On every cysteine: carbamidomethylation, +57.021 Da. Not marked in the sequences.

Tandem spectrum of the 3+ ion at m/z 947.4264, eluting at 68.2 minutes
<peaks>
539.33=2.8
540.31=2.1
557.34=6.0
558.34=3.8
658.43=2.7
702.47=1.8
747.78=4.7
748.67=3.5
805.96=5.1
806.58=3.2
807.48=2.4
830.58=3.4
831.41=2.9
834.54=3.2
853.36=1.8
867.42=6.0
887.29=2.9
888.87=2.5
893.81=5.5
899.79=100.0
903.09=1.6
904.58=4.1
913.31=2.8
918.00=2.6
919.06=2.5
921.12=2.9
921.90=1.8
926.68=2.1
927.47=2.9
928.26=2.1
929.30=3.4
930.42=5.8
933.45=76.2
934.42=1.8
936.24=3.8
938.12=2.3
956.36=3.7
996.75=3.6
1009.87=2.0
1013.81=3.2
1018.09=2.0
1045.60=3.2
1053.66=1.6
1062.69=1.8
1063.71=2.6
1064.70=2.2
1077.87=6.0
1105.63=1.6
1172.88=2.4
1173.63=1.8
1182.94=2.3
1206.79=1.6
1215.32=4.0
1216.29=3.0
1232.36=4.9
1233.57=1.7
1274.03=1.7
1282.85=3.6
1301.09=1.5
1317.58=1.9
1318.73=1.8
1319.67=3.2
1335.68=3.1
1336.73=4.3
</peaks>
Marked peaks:
  834.54 y14²⁺
  927.47 y16²⁺
  899.79 y24³⁺
  930.42 b8
Best hit: (carb)-TPGICDKDGGELYQRADDNEETVSK
Certainty: 35%
Observed mass: 2839.257 Da

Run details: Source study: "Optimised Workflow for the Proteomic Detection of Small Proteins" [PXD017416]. The sample was sourced from Bacillus subtilis subsp. subtilis str. 168. The proteins had been digested by trypsin. The fragments were produced by CID. Expect fragment mass errors of up to 0.5 m/z.